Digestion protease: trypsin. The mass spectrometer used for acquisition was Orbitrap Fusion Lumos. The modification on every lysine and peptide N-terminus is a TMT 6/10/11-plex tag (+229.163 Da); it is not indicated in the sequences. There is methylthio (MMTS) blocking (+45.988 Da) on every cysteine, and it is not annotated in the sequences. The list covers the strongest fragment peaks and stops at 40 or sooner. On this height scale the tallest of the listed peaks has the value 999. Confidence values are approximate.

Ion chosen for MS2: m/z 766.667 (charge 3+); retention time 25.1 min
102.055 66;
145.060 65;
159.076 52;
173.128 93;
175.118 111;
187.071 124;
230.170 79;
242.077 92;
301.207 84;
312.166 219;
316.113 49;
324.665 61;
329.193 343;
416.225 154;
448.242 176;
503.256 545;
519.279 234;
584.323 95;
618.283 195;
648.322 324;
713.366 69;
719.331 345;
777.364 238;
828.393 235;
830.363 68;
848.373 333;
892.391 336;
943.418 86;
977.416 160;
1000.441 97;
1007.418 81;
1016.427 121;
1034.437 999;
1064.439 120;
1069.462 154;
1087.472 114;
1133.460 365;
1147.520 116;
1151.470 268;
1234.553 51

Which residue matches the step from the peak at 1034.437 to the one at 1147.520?
The difference is 113.083, which corresponds to leucine or isoleucine (L/I), residue mass 113.084.

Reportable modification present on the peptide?
Yes, list oxidation on M2 and deamidation on N7.

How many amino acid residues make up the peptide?
Its length is 20 residues.

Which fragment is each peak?
102.055: immonium E; 145.060: int. GS; 159.076: int. GE-CO; 175.118: y1; 187.071: int. GE; 230.170: cleaved tag; 301.207: b1; 312.166: y3-NH3; 316.113: int. GEE; 329.193: y3; 416.225: y4; 448.242: b2; 503.256: y5; 519.279: b3; 584.323: b4-CH4SO; 618.283: y6; 648.322: b4; 713.366: b5-CH4SO; 719.331: y7; 777.364: b5; 828.393: b6-CH4SO; 830.363: y8-H2O; 848.373: y8; 892.391: b6; 943.418: b7-CH4SO; 977.416: y9; 1000.441: b8-CH4SO; 1007.418: b7; 1016.427: y10-H2O; 1034.437: y10; 1064.439: b8; 1087.472: b9-CH4SO; 1133.460: b9-H2O; 1147.520: y11; 1151.470: b9; 1234.553: y12

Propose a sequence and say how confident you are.
AM(+15.99)AEEDN(+0.98)GSIGEETDSSPGR
Estimated confidence: confident